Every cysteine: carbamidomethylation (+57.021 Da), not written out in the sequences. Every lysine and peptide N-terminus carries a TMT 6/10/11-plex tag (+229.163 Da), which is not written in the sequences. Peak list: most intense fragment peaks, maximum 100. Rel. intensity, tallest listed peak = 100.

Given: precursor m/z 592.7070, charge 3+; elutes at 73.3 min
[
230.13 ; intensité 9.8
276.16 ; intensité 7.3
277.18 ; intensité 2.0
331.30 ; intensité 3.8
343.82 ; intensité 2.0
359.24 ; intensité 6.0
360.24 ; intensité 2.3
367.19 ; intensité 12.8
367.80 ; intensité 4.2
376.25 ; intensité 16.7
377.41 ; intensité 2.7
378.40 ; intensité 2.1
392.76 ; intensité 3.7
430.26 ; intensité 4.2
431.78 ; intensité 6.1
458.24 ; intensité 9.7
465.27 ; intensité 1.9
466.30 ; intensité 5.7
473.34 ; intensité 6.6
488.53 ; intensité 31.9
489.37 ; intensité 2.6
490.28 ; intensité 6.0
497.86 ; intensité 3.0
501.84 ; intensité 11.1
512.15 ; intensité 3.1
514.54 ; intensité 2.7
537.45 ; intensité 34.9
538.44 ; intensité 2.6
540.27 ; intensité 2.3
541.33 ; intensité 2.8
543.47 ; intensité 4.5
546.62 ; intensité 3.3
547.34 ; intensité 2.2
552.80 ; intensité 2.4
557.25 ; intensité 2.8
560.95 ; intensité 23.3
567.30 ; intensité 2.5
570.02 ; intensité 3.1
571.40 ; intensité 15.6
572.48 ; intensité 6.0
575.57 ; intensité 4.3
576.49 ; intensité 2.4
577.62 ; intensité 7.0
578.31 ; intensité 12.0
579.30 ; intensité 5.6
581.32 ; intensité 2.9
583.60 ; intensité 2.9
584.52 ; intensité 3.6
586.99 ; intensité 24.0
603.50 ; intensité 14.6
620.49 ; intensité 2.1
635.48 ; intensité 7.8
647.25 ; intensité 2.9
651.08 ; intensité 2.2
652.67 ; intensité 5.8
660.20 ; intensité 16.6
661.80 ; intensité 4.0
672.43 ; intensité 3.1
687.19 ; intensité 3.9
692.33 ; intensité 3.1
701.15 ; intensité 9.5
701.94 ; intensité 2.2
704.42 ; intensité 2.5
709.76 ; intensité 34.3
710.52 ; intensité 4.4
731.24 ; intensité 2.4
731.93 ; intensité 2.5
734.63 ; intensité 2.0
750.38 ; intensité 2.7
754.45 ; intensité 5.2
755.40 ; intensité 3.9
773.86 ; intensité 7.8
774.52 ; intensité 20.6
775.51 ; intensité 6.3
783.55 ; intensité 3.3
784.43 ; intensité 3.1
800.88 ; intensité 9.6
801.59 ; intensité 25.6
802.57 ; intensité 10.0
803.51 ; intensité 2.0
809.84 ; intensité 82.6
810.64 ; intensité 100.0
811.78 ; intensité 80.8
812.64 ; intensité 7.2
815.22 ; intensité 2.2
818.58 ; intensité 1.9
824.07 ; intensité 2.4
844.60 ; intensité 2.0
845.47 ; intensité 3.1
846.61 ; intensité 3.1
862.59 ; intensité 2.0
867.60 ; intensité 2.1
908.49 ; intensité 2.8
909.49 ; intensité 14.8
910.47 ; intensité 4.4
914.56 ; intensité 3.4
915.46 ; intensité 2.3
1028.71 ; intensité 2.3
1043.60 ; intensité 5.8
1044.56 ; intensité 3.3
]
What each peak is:
  376.25 y1
  367.19 y2^2
  862.59 y3
  488.53 y4^2
  603.50 y6^2
  660.20 y7^2
  709.76 y8^2
  458.24 b2
  571.40 b3
  672.43 b4
  801.59 b5
  914.56 b6
  1043.60 b7
  701.15 b8^2
  586.99 prec-H2O^3
  377.41 y1 isotope
  572.48 b3 isotope
  802.57 b5 isotope
  915.46 b6 isotope
  1044.56 b7 isotope
First choice: EVITEIEKK (confidence 0.99)
Calculated monoisotopic mass: 1775.1013 Da
Mass error: -1.2 ppm
Matched intensity: 28%
Bond coverage: 8 of 8
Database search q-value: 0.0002
From protein: Telomere-associated protein RIF1 (RIF1, Q5UIP0)
Protein's organism: Homo sapiens
Neutral mass: 1775.099 Da

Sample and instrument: In terms of species, the sample is from Homo sapiens. The sample: fraction: 2. The digestion used trypsin. Instrument = Orbitrap Fusion Lumos; fragmentation = CID. MS2 resolution: low (0.5 m/z tolerance).